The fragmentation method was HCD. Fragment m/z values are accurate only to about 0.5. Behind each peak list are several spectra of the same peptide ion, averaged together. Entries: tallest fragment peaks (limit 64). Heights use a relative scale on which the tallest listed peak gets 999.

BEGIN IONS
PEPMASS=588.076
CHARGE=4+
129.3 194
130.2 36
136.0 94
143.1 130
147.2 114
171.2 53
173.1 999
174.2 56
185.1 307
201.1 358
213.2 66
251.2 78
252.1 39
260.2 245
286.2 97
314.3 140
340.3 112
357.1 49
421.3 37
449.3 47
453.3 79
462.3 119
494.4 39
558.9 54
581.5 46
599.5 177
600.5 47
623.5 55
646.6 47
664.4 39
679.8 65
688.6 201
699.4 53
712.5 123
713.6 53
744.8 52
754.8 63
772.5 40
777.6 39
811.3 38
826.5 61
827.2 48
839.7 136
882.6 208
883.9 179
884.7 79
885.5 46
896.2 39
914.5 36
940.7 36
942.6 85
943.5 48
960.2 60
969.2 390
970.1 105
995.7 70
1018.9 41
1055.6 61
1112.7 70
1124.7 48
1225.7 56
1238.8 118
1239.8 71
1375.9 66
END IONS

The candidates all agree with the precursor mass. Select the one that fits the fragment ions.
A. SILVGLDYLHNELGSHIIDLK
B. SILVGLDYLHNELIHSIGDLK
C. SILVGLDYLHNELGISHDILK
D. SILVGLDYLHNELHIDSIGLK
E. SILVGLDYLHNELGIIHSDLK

Choice E (SILVGLDYLHNELGIIHSDLK). Matched b and y ions: 21 for A, 21 for B, 23 for C, 22 for D and 25 for E.

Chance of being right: 99%
Explained peaks:
ion	m/z
a2	173.1
y17 2+	969.2
b2	201.1
y2	260.2
y8	882.6
y12 2+	688.6
y1-H2O	129.3
y5	599.5
b3	314.3
y6	712.5
y4	462.3
y11	1238.8
y1	147.2
a3	286.2
immonium Y	136.0
y11 13C	1239.8
y9	995.7
y12	1375.9
y14 2+	826.5
y17-H2O 2+	960.2
b11	1225.7
y6 13C	713.6
y10	1124.7
y5 13C	600.5
y18 2+	1018.9
y16 2+	940.7